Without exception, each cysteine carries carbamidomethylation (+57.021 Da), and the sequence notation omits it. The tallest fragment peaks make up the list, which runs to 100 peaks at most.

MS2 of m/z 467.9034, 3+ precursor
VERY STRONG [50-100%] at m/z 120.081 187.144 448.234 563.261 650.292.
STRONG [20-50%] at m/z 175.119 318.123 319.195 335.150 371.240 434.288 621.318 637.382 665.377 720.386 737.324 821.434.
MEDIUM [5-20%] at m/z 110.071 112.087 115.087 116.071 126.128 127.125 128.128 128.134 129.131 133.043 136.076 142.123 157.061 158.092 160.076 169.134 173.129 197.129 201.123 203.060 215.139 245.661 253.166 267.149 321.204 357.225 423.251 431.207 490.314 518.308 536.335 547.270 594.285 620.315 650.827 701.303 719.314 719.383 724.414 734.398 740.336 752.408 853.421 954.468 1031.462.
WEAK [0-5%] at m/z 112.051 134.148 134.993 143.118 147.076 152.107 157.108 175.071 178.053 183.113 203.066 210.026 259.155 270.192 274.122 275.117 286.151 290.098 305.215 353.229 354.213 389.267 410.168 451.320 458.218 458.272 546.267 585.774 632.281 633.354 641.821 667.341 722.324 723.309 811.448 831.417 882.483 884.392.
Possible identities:
1) TLRFFSSDICR - 0.99
Intensity explained: 65%
Cleavages seen: 10 of 10
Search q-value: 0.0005
Measured neutral mass: 1400.688 Da
Annotated peaks: 120.081 (Imm-F), 448.234 (y3), 187.144 (a2), 563.261 (y4), 650.292 (y5), 335.150 (y2), 175.119 (y1), 737.324 (y6), 371.240 (b3), 318.123 (y2-NH3), 637.382 (a5), 821.434 (b7-H2O), 665.377 (b5), 518.308 (b4), 594.285 (y9^2), 133.043 (Imm-C(cam)), 954.468 (b8), 734.398 (b6-H2O), 490.314 (a4), 724.414 (a6), 112.087 (Imm-R-NH3), 650.827 (y10^2), 215.139 (b2), 752.408 (b6), 158.092 (y1-NH3), 157.061 (internal-SS-H2O), 719.314 (y6-H2O), 197.129 (b2-H2O), 431.207 (y3-NH3), 1031.462 (y8), 884.392 (y7), 632.281 (y5-H2O), 353.229 (b3-H2O), 585.774 (y9-NH3^2), 175.071 (internal-SS), 270.192 (internal-LR), 147.076 (internal-SS-CO), 157.108 (y1-H2O), 354.213 (b3-NH3), 274.122 (internal-IC), 203.066 (internal-SD), 290.098 (internal-SSD), 641.821 (y10-H2O^2)

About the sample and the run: Organisms in this study: Acyrthosiphon pisum and Mus musculus. Sample conditions: material: tissue membrane protein fraction (pooled TMT mix of six tissues); tmt channels: kidney, heart, brain, liver, brown adipose tissue, white adipose tissue (2 replicates each), tissue mixture; extract: SDC-ACE enriched de-palmitoylated peptides; method: TMTpro labelling, high pH RP fractionation, Orbitrap Exploris 480, HCD; fraction: high pH fraction 03. Digestion of the proteins employed trypsin. The spectra were recorded with HCD fragmentation.